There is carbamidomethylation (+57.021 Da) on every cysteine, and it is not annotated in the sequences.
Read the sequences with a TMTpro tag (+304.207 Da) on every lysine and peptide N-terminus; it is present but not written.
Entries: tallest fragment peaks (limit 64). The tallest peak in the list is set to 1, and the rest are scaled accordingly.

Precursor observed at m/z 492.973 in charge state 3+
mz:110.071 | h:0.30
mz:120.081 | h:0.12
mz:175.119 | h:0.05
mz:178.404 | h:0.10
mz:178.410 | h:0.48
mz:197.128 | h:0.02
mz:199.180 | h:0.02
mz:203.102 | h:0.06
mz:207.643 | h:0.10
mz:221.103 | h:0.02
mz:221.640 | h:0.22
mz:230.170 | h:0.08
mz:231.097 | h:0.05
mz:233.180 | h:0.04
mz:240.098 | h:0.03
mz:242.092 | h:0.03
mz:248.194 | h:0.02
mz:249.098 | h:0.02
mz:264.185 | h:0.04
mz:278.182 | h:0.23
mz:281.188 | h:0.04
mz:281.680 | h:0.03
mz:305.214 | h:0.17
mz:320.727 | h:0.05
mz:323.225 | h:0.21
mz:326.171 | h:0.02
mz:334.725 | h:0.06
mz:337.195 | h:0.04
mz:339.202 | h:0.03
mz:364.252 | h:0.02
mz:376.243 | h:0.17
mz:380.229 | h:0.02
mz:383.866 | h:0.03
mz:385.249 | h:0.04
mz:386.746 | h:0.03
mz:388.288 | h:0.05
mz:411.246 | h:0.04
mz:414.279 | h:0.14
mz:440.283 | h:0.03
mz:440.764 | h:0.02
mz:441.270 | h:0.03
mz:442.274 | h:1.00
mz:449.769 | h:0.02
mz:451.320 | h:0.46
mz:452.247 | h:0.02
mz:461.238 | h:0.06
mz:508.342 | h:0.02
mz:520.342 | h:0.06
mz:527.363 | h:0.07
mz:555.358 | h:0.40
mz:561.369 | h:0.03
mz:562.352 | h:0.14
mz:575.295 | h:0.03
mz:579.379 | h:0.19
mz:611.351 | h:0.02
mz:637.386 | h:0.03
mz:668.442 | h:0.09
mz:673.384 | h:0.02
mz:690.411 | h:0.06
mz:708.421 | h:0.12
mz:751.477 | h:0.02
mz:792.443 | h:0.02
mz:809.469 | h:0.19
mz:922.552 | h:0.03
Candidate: HLITEQK (confidence 0.75)
Explained peaks: 110.071: Imm-H, 203.102: int TE-CO, 221.640: b1++, 231.097: int TE, 278.182: b2++, 281.680: y2-NH3++, 305.214: whole tag, 334.725: b3++, 376.243: b4-H2O++, 385.249: b4++, 414.279: a1, 440.764: b5-H2O++, 442.274: b1, 449.769: b5++, 451.320: y1, 527.363: a2, 555.358: b2, 561.369: y2-H2O, 562.352: y2-NH3, 579.379: y2, 668.442: b3, 690.411: y3-H2O, 708.421: y3, 751.477: b4-H2O, 792.443: y4-NH3, 809.469: y4, 922.552: y5

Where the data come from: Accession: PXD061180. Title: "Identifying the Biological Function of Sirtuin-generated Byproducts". Species sampled: Homo sapiens. Conditions of this sample: strain: HCT116; material: cell lysate; extract: soluble fraction after 48-58 °C heat gradient; multiplexed treatments: water control, O-acetyl-ADP-ribose, ADP-ribose, nicotinamide, NAD, AMP (1 mM each). Enzyme used for proteolysis: trypsin. Acquired on Orbitrap Fusion Lumos with HCD.